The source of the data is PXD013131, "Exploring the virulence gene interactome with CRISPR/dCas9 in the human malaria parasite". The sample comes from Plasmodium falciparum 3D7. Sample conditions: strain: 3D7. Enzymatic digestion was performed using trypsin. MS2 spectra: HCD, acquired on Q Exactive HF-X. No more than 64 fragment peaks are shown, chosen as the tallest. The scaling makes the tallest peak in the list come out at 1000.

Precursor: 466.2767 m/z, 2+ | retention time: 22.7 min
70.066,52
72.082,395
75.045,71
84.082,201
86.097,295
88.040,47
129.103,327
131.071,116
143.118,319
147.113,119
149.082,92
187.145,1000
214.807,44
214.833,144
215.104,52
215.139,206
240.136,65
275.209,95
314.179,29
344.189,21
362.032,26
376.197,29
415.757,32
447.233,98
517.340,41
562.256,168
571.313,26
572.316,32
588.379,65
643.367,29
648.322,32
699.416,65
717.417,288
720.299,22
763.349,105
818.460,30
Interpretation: TIEALEKK, 0.99
Chemical formula: C41H74N10O14
Calculated mass: 930.5386 Da
Bonds covered: 6 of 7
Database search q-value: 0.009
Neutral mass: 930.539 Da
Order taken from the database: L5-E6
Interpreted peaks: y1+ 147.113; y2+ 275.209; y4+ 517.340; y5+ 588.379; y6+ 717.417; y7++ 415.757; b2+ 215.139; y1-H2O+ 129.103; y6-H2O+ 699.416; a2+ 187.145; imm. K-NH3 84.082; imm. L/I 86.097